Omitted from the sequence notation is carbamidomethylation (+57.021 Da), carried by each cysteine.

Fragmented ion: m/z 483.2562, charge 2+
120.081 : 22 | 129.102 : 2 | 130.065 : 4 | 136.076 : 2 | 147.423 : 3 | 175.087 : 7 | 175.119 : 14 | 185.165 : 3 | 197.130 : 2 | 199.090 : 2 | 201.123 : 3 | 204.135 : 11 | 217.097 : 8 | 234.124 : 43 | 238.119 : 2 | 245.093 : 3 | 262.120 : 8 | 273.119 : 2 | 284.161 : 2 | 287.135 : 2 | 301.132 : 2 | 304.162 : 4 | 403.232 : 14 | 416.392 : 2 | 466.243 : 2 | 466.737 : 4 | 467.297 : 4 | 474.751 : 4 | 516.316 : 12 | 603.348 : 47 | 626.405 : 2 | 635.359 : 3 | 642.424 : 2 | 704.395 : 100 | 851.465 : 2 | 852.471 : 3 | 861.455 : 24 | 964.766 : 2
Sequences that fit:
1) NFTSLVER | almost certain
Share of listed intensity explained: 72% | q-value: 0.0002 | Precursor neutral mass: 964.498 Da
Identified fragments: 175.119 y1, 304.162 y2, 403.232 y3, 516.316 y4, 603.348 y5, 704.395 y6, 851.465 y7, 262.120 b2, 287.135 y2-NH3, 245.093 b2-NH3, 234.124 a2, 201.123 internal SL, 120.081 imm F

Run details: Species in the dataset: Spodoptera frugiperda and Trichoplusia ni. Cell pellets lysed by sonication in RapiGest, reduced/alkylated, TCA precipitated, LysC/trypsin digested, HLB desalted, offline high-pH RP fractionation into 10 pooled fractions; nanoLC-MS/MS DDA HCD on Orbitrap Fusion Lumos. Conditions of this sample: strain: High Five; material: cells; extract: tryptic peptides, high pH reversed-phase prefractionated; method: MaxQuant Andromeda peak list, HCD FTMS. Digestion enzyme: trypsin. Multiply charged fragments may be listed at their singly charged m/z, since the data were charge-deconvoluted.